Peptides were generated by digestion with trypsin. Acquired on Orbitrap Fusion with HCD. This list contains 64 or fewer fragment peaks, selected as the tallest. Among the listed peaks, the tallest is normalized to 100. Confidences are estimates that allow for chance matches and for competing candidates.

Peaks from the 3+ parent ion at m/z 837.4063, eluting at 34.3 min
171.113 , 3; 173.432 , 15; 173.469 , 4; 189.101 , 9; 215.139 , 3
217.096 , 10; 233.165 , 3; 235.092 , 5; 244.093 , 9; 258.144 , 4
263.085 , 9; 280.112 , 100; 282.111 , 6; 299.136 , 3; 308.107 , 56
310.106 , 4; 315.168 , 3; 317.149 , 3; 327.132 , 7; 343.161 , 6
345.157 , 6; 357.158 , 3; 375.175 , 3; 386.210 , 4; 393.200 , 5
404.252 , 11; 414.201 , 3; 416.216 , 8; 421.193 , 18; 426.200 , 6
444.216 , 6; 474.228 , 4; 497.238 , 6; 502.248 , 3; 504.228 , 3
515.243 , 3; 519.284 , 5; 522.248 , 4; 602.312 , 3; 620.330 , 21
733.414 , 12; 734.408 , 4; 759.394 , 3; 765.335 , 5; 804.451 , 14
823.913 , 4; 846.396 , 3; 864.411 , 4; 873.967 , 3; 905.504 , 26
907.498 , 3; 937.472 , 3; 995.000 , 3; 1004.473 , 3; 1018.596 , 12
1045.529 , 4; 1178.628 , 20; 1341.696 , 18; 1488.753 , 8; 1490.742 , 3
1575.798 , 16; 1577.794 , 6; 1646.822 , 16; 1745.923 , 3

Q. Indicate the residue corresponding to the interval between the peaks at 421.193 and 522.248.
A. A difference of 101.055 is observed; it matches threonine (T), residue mass 101.048.

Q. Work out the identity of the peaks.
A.
y3 +KEK 404.25
y4 +D 519.28
y5 +T 620.33
y6 +I 733.41
y7 +A 804.45
y8 +T 905.50
y9 +I 1018.60
y10 +C(cam) 1178.63
y11 +Y 1341.70
y12 +F 1488.75
y13 +S 1575.80
y14 +A 1646.82
y14^2+ 823.91
y15 +V 1745.92
y17^2+ +GA 937.47
y18^2+ +N(deam) 995.00
y19^2+ +T 1045.53
b2 +C(cam)F 308.11
b3 +I 421.19
b4 +T 522.25
b7 +N(deam)GA 765.34
b8 +V 864.41
y2-18 258.14
y4-17 502.25
y5-18 602.31
b4-18 504.23
b8-18 846.40
b10-18 1004.47
a2 280.11
a3 393.20
internal-AV 171.11
internal-N(deam)GA 244.09
internal-C(cam)IT 375.18

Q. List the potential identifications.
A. {"C(cam)FITN(deam)GAVASFYC(cam)ITAITDKEK": "98%"}

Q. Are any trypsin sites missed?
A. n = 1; after K20.

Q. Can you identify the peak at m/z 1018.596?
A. The peak at m/z 1018.596 is y9: the last 9 residues (ITAITDKEK), charge 1+.

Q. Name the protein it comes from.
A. Acyl-CoA dehydrogenase, C-terminal domain protein (acdA, D5REL3), residues 153 to 174.